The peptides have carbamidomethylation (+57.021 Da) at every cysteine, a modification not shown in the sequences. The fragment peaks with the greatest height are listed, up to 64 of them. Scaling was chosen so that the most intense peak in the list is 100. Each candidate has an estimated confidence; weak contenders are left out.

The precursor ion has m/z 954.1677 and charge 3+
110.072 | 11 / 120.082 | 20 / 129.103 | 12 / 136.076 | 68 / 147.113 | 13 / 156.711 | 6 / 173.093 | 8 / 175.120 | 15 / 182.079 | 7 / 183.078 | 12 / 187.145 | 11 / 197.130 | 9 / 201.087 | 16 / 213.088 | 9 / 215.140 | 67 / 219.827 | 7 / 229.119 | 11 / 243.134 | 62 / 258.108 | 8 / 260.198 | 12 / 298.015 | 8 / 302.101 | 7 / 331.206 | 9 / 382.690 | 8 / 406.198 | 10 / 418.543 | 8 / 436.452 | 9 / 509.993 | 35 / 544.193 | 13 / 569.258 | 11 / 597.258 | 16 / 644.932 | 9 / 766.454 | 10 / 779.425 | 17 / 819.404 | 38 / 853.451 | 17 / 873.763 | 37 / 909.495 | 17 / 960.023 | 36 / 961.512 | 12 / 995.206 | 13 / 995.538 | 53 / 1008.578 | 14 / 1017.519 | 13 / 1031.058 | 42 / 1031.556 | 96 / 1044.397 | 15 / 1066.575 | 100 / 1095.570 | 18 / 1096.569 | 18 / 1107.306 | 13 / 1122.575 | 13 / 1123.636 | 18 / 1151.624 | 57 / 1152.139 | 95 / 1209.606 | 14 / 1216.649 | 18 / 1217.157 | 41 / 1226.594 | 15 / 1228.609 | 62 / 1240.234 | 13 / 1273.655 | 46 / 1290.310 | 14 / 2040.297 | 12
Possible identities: {"EAIDEGIAAATIFSPSRDVVVSQSQLR selected as M+1": "highly likely, 90%"}
Bonds covered: 10 of 26; Source protein: Cytosolic 5'-nucleotidase 1A (NT5C1A, Q9BXI3); Location: 181-207; Protein's organism: Homo sapiens; Stretches of unproven order: E1-A2, D4-E5, G6-I7, I12-F13, S14-L26
Matched peaks: 120.082: F immonium | 173.093: a_2 | 175.120: y_1 | 183.078: b_2-H2O | 201.087: b_2 | 302.101: internal-DEG | 597.258: b_6-H2O | 779.425: y_14 2+ | 909.495: y_16 2+ | 960.023: y_17 2+ | 995.538: y_18 2+ | 1031.058: y_19 2+ | 1031.556: y_19 2+ isotope | 1066.575: y_20 2+ | 1151.624: y_22 2+ | 1273.655: y_24 2+

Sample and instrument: The specimen is from Homo sapiens. The digestion used trypsin. Acquired with HCD fragmentation.